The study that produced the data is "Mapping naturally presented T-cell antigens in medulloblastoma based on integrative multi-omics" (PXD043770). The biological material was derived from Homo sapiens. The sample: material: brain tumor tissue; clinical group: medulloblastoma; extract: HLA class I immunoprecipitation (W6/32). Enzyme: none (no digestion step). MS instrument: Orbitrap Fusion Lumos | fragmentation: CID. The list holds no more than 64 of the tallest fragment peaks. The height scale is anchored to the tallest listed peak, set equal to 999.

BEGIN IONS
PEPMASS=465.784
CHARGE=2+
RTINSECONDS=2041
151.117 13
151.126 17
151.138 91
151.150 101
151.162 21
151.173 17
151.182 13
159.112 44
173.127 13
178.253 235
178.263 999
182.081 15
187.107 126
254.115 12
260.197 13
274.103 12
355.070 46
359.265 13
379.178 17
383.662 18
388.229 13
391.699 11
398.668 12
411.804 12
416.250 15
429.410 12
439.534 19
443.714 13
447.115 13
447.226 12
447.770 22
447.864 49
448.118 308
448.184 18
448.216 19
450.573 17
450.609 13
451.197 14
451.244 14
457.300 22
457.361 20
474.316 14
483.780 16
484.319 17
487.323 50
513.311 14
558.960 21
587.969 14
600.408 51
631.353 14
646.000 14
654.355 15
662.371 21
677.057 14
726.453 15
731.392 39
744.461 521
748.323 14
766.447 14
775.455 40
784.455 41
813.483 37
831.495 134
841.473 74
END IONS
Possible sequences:
1) VSGSIQVLK 99%
Modified residues: none | Molecular formula: C41H75N11O13 | Calculated mass: 929.5546 Da | Bonds covered: 7 of 8 | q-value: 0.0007 | Protein match: Syntaxin-10 (STX10, O60499) | Residues: 170-178 | Organism: Homo sapiens | Measured neutral mass: 929.553 Da | Order not shown by the fragments: G3-S4
Interpreted peaks: 159.112 = a2 | 187.107 = b2 | 260.197 = y2 | 359.265 = y3 | 416.250 = y8²⁺ | 487.323 = y4 | 600.408 = y5 | 726.453 = y7-H2O | 744.461 = y7 | 766.447 = b8-H2O | 784.455 = b8 | 813.483 = y8-H2O | 831.495 = y8